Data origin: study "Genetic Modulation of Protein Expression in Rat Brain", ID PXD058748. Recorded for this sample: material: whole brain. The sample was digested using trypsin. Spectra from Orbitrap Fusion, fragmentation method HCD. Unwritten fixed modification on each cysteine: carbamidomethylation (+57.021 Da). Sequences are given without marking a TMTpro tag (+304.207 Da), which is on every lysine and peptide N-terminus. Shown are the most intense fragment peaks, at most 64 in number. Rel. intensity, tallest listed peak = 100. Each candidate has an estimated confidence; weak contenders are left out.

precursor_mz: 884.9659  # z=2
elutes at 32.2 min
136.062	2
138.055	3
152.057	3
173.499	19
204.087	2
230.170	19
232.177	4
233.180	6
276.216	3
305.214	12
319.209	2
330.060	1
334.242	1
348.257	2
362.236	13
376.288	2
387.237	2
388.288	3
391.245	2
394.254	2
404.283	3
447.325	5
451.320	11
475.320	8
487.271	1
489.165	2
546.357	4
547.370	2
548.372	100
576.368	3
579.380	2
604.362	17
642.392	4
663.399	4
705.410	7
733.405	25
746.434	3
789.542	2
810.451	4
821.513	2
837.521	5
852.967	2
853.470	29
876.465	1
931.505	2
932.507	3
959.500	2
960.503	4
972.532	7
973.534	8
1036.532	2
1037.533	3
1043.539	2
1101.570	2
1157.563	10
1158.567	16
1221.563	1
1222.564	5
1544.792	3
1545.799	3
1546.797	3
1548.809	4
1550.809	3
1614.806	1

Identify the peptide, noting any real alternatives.
GLEEPEM(ox)DPK
Posterior probability: 99%
Other possibilities: none in contention

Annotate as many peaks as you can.
- whole tag, 305.214
- a1, 334.242
- b1, 362.236
- a2, 447.325
- y1, 451.320
- b2, 475.320
- internal PEM(ox)D, 489.165
- y2, 548.372
- a3, 576.368
- b3, 604.362
- y3, 663.399
- a4, 705.410
- b4, 733.405
- y4-CH4SO, 746.434
- prec-CH4SO++, 852.967
- a6, 931.505
- b6, 959.500
- y6-CH4SO, 972.532
- y6, 1036.532
- y7-CH4SO, 1101.570
- b8-CH4SO, 1157.563
- b8, 1221.563

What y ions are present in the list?
y1, y2, y3 and y6.

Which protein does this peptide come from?
Heterogeneous nuclear ribonucleoprotein U-like protein 2 (Hnrnpul2, A6HZV0), residues 508 to 517.